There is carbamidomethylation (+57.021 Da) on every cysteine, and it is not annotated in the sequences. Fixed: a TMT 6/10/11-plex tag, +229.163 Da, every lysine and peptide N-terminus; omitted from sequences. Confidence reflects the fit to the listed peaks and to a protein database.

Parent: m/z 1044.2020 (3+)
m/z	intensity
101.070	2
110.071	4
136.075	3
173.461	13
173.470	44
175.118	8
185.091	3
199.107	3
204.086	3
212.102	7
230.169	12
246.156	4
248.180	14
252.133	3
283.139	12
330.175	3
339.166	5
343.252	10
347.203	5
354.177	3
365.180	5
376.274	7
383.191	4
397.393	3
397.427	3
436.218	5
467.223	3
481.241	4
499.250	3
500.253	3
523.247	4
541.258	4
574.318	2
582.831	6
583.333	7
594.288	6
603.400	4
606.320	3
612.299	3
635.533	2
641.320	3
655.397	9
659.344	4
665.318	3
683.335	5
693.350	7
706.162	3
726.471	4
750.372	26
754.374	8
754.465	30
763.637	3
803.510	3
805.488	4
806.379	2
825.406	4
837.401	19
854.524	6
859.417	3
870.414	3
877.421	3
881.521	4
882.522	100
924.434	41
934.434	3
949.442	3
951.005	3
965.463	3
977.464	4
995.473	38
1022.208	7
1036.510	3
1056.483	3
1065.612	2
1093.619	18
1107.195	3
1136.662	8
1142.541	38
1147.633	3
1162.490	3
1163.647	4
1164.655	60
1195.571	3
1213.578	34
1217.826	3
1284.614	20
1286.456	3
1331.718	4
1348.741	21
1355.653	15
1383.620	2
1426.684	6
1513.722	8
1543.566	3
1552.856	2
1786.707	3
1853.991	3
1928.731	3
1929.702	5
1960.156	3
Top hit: LPNTVQPNAPSPTASAAAAFASSGSSTATAR
Assignment confidence: 0.99
Mods: only the fixed ones | Calculated mass: 3129.5894 Da | Precursor error: -1.7 ppm | Neutral mass: 3129.584 Da
Fragment ions: 101.070 [imm Q], 175.118 [y1], 185.091 [int PS], 199.107 [int PT], 212.102 [int PN], 230.169 [whole tag], 246.156 [y2], 283.139 [int PNA], 330.175 [y3-NH3], 343.252 [b1], 347.203 [y3], 383.191 [int PSPT], 467.223 [int PNAPS], 499.250 [int PTASAA], 541.258 [int PSPTAS], 606.320 [y6], 655.397 [b4], 693.350 [y7], 726.471 [a5], 750.372 [y8], 754.465 [b5], 837.401 [y9], 854.524 [a6], 882.522 [b6], 924.434 [y10], 977.464 [y11-H2O], 995.473 [y11], 1093.619 [b8], 1136.662 [a9], 1142.541 [y12], 1147.633 [b9-NH3], 1164.655 [b9], 1195.571 [y13-H2O], 1213.578 [y13], 1284.614 [y14], 1331.718 [b11-NH3], 1348.741 [b11], 1355.653 [y15], 1426.684 [y16], 1513.722 [y17]

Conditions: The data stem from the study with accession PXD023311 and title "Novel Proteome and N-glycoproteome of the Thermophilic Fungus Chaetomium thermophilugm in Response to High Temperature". The sample originates from Thermochaetoides thermophila. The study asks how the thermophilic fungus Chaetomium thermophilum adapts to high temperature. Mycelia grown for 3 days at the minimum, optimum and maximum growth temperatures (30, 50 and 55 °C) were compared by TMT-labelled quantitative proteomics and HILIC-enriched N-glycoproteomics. Sample details: strain: CGMCC 3.17990; material: mycelium; medium: CCM medium; time: 3 days growth; temperature: 30, 50 and 55 °C mixed in one TMT set; fraction: 9. Protein digestion was performed with trypsin. Precursors were fragmented using HCD; instrument: Q Exactive Plus.